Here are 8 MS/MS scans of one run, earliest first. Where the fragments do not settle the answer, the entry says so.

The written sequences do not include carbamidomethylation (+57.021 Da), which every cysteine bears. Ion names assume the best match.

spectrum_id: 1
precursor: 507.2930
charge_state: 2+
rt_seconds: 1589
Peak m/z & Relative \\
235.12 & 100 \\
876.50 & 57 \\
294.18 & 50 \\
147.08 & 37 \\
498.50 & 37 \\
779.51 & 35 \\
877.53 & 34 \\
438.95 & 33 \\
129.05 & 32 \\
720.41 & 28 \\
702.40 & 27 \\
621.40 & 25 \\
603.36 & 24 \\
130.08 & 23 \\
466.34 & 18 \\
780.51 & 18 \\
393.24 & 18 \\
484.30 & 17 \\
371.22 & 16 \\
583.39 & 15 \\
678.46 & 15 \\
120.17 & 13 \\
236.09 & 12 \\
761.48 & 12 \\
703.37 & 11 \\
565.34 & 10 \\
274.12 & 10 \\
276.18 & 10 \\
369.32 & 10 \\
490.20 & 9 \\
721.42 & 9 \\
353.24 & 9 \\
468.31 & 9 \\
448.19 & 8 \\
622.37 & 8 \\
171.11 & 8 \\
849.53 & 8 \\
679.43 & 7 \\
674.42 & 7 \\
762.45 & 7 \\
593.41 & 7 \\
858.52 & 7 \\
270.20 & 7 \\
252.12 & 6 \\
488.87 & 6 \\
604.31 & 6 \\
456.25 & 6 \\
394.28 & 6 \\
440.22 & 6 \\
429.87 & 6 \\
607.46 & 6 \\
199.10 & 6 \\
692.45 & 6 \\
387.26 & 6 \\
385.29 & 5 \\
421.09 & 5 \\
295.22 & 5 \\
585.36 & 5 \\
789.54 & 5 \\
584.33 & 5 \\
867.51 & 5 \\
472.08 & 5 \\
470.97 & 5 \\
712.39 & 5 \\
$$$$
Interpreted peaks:
235.12	b2
876.50	y8
294.18	y2
147.08	y1
498.50	prec-H2O++
779.51	y7
877.53	y8 M+1
438.95	y8++
129.05	y1-H2O
720.41	b7
702.40	b7-H2O
621.40	b6
603.36	b6-H2O
780.51	y7 M+1
393.24	y3
678.46	y6
120.17	imm(F)
761.48	y7-H2O
703.37	b7-H2O M+1
276.18	y2-H2O
490.20	b5-H2O
721.42	b7 M+1
622.37	b6 M+1
849.53	b8-H2O
679.43	y6 M+1
593.41	a6
858.52	y8-H2O
604.31	b6-H2O M+1
394.28	y3 M+1
607.46	y5
692.45	a7
867.51	b8
Peptide matches: {"HPTATIVFK": "99%"}
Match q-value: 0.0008
Measured neutral mass: 1012.571 Da
Stretches of unproven order: T5-I6

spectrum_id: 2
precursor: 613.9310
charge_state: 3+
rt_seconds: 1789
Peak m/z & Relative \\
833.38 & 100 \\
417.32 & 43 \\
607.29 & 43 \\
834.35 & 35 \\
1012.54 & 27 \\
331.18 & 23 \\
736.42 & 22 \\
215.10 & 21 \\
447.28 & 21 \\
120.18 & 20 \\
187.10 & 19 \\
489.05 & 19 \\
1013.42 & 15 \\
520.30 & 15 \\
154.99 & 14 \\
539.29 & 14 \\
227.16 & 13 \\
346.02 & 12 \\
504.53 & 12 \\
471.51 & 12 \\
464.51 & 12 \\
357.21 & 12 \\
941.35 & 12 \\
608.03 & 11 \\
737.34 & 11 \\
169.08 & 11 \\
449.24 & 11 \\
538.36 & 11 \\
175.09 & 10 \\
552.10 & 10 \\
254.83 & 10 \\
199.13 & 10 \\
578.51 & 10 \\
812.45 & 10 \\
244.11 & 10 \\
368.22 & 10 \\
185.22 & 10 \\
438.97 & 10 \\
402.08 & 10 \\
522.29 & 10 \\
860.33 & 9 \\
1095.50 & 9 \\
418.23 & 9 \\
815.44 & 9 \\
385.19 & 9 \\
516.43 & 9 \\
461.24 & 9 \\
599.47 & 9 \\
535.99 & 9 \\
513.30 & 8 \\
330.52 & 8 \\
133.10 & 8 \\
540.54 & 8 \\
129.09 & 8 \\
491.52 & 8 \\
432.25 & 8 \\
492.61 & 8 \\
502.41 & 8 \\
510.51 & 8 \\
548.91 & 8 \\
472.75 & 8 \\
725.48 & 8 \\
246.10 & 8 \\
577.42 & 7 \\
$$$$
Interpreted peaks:
833.38	y7
417.32	y7++
607.29	y5
834.35	y7 M+1
736.42	y6
120.18	imm(F)
520.30	y4
504.53	b9++
737.34	y6 M+1
169.08	b2-NH3
449.24	y3
175.09	y1
860.33	b8
1095.50	y9
Peptide matches: {"GQCIASQDFPESACNR": "99%"}
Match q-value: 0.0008
Measured neutral mass: 1838.771 Da
Stretches of unproven order: G1-Q7, C14-N15

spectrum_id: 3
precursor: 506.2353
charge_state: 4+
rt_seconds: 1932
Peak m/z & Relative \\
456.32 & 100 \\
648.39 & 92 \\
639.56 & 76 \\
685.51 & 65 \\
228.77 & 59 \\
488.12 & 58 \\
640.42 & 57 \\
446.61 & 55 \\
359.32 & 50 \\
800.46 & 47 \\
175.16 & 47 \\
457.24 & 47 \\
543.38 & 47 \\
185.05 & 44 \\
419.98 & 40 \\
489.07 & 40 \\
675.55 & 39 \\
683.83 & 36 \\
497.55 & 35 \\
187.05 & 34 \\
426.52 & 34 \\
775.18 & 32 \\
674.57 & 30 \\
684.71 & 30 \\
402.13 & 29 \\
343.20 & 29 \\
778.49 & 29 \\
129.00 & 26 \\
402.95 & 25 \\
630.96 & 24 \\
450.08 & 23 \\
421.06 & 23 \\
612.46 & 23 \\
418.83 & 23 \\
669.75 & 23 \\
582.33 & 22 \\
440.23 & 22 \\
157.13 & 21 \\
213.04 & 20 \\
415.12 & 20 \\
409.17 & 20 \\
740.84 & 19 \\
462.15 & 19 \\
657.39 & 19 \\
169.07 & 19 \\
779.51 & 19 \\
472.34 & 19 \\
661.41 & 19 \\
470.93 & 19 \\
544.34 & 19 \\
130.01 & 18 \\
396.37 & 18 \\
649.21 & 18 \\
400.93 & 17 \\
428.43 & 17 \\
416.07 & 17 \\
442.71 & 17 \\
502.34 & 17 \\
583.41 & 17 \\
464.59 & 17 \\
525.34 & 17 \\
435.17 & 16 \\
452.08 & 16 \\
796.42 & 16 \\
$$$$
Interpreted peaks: -
Peptide matches: unidentified
Measured neutral mass: 2020.912 Da

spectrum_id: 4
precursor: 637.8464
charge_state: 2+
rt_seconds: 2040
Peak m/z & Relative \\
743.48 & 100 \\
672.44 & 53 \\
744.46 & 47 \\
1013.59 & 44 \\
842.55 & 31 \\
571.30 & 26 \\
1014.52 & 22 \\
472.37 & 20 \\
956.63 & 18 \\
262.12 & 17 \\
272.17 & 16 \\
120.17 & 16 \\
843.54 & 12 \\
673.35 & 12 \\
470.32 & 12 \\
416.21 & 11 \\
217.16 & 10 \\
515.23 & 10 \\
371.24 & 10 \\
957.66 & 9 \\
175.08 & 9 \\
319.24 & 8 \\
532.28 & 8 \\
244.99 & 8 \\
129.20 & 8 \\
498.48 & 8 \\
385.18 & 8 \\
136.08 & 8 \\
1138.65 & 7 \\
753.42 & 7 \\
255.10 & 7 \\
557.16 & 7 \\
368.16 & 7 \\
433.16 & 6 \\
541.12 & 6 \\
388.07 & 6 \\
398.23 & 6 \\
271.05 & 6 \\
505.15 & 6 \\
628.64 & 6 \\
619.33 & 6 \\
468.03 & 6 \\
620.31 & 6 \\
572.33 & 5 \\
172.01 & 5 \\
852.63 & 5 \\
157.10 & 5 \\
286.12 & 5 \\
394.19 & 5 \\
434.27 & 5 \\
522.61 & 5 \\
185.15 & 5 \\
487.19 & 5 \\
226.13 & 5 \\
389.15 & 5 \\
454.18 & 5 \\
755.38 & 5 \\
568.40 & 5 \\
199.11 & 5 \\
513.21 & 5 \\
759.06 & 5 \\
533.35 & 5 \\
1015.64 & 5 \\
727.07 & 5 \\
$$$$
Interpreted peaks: -
Peptide matches: unidentified
Measured neutral mass: 1273.678 Da

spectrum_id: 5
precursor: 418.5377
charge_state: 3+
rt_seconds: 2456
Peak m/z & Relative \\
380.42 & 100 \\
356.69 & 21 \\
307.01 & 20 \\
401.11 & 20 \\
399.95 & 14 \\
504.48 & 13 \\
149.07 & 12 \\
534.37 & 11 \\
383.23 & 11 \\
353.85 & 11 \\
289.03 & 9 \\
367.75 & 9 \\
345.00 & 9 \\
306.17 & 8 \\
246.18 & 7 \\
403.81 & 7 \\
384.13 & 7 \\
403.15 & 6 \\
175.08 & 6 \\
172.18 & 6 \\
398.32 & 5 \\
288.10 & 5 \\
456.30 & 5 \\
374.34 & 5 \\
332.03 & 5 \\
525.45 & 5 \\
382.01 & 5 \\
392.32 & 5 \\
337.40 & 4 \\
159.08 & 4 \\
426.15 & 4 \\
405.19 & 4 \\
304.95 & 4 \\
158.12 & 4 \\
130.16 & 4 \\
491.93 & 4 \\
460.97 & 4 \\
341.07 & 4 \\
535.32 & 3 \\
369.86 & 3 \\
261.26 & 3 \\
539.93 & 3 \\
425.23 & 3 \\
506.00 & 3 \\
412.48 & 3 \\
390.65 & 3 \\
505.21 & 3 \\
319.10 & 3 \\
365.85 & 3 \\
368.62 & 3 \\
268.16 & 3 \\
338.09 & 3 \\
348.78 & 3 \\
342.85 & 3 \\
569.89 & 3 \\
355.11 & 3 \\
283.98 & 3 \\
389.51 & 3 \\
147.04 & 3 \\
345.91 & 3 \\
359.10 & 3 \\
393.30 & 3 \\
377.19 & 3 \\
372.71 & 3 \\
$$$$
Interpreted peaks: -
Peptide matches: unassigned
Measured neutral mass: 1252.591 Da

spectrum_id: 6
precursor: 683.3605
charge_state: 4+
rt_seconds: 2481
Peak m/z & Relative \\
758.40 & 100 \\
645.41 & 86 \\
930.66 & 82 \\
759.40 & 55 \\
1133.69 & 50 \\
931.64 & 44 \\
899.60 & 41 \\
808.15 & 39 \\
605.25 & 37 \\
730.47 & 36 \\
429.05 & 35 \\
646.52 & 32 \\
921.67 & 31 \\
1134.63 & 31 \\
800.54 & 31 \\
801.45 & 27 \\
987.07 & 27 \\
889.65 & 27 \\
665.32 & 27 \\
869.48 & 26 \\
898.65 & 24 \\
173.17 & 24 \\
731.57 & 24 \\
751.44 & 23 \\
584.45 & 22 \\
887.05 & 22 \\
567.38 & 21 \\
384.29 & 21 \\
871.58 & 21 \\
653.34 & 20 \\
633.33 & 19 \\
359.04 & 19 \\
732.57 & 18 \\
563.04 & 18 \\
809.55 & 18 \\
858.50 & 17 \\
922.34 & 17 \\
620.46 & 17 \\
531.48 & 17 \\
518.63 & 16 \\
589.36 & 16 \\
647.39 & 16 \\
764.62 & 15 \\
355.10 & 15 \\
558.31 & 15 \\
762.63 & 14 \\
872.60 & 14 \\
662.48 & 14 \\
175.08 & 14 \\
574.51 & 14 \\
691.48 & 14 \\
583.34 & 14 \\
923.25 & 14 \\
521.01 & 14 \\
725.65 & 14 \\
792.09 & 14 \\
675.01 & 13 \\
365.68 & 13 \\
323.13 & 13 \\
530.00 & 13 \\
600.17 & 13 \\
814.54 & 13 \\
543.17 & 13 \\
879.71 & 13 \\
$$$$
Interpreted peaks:
758.40	b6
645.41	b5
930.66	y18++
759.40	b6 M+1
1133.69	y11
899.60	y9
808.15	y15++
730.47	a6 or b20+++
646.52	b5 M+1
921.67	y18-H2O++
1134.63	y11 M+1
800.54	y8
987.07	y19++
887.05	y17++
567.38	y11++
384.29	b3
871.58	b7
858.50	y16++
531.48	b4
764.62	y14++
872.60	b7 M+1
175.08	y1
323.13	b5++
Peptide matches: {"RVQFNIISGTSM(ox)SCPHVSGLAALLR": "99%"}
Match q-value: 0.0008
Measured neutral mass: 2729.413 Da
Stretches of unproven order: R1-Q3, M12-C14, P15-H16, S18-L24

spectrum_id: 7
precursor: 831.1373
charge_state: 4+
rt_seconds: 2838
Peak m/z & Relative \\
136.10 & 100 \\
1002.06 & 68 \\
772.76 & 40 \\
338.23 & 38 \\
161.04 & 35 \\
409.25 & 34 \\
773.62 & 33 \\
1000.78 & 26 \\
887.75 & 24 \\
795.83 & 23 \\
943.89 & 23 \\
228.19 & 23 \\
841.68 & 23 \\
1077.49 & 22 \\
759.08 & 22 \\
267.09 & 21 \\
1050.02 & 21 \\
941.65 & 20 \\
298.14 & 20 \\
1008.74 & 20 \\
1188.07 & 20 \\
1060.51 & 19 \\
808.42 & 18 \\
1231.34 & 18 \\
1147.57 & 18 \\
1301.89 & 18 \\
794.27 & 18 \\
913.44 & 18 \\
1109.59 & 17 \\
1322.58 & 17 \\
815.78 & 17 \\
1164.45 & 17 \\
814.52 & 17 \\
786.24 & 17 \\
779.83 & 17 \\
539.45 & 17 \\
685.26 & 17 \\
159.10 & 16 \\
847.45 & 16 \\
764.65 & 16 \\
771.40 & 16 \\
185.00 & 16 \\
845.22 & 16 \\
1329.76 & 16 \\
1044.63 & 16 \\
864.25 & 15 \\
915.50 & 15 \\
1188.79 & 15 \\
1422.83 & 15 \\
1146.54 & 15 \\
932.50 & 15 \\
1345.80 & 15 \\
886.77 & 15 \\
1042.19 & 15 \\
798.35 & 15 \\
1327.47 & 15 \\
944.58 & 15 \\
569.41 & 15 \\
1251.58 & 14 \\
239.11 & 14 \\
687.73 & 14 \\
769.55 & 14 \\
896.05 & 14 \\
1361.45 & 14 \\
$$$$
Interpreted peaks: -
Peptide matches: none found
Measured neutral mass: 3320.520 Da

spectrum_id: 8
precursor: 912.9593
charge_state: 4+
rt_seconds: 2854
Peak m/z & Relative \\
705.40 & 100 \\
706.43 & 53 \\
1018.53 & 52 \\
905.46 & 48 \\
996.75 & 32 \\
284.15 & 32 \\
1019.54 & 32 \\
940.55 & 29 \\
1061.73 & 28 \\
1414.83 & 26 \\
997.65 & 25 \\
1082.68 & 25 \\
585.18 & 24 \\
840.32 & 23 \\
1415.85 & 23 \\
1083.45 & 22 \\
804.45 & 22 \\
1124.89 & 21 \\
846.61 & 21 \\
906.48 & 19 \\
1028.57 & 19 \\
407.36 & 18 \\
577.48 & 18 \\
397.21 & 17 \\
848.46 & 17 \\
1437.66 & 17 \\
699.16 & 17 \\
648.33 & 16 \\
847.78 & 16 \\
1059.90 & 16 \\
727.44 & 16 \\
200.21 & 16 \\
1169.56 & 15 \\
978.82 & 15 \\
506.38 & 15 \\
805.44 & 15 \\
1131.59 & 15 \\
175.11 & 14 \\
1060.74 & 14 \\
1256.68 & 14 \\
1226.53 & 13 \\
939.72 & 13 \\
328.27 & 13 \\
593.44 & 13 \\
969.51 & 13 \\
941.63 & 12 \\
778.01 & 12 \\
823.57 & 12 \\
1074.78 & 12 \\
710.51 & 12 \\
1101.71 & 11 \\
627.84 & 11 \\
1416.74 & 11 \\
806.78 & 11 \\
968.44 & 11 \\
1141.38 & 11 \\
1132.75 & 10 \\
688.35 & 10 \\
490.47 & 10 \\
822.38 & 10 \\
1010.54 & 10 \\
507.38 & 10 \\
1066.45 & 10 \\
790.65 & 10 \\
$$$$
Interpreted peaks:
705.40	y7
706.43	y7 M+1
1018.53	y10
905.46	y9
1019.54	y10 M+1
940.55	a10
1414.83	y13
1082.68	b22++ or b11
840.32	b8
1415.85	y13 M+1
804.45	y8
906.48	y9 M+1
407.36	b4
577.48	y5
1437.66	b15
648.33	y6
1169.56	b12
506.38	b5
1131.59	y11
175.11	y1
1226.53	b13
593.44	b6
968.44	b10
1132.75	y11 M+1
688.35	y7-NH3
490.47	y4
822.38	b8-H2O
Peptide matches: {"HGIVVSCSAGNSGPNPETATNIAPWILTVGASTVDR": "99%"}
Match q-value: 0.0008
Measured neutral mass: 3647.808 Da
Stretches of unproven order: H1-V4, C7-S8, A9-G10, N11-S12, P14-N15, P16-A23, P24-W25, T33-D35

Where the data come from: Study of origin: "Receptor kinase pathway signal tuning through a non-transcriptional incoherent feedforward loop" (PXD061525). Sample organism: Arabidopsis thaliana. The study asks how CLE45 peptide signalling through the receptor kinase BAM3 regulates its downstream effector MAKR5 in Arabidopsis vascular development. MAKR5-GFP was immunoprecipitated from wild-type or bam3-2 backgrounds after mock or CLE45 treatment in three experiments (roots, seedlings, VISUAL-assay cotyledons). Interactors and MAKR5 phosphorylation were analysed by LC-MS/MS. Anti-GFP immunoprecipitation of MAKR5-GFP, SDS-PAGE, in-gel trypsin digestion (5 lane slices for shotgun, or MAKR5 band for phospho analysis); nano-LC C18 on an Orbitrap Fusion, DDA top speed, HCD, ion-trap MS2. Peptides were produced with trypsin as the protease. Run on Orbitrap Fusion. Fragment masses are of low resolution, good to about 0.5 m/z.